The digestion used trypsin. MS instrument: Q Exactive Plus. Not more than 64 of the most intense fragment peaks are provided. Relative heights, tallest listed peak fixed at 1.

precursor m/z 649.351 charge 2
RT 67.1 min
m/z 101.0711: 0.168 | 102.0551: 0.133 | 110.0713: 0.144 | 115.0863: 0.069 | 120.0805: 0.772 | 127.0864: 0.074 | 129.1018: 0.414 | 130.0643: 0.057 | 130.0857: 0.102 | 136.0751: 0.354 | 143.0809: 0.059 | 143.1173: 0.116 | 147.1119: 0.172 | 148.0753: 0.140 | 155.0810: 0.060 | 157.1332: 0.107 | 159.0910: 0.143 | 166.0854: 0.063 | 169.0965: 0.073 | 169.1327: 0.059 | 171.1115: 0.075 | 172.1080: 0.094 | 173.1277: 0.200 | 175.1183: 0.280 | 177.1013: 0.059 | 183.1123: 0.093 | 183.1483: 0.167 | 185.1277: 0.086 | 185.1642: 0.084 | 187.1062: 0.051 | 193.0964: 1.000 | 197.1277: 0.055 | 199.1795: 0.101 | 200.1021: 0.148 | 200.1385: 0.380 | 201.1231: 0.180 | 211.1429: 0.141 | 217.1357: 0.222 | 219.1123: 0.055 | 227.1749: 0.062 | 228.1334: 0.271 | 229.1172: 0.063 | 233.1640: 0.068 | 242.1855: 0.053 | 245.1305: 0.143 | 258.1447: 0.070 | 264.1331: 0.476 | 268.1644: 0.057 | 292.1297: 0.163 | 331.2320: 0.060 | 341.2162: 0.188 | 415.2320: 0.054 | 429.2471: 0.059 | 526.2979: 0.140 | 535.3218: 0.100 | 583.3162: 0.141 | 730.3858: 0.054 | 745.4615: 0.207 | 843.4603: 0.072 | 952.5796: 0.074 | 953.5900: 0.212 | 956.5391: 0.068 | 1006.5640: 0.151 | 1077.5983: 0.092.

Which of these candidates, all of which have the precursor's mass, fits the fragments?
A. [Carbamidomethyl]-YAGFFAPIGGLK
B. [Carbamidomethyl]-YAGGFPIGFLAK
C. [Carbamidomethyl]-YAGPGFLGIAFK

B = [Carbamidomethyl]-YAGGFPIGFLAK. b and y ions that find a matching peak: 4 for A, 7 for B and 5 for C.

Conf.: 85%
Annotation:
mz,ion
193.0964,a_1
120.0805,Imm-F
264.1331,a_2
129.1018,y_1-H2O
200.1385,y_2-H2O
136.0751,Imm-Y
745.4615,y_7
201.1231,y_2-NH3
147.1119,y_1
292.1297,b_2
1006.5640,y_10
130.0857,y_1-NH3
535.3218,y_5
1077.5983,y_11
331.2320,y_3
268.1644,internal PIG
415.2320,internal GFPI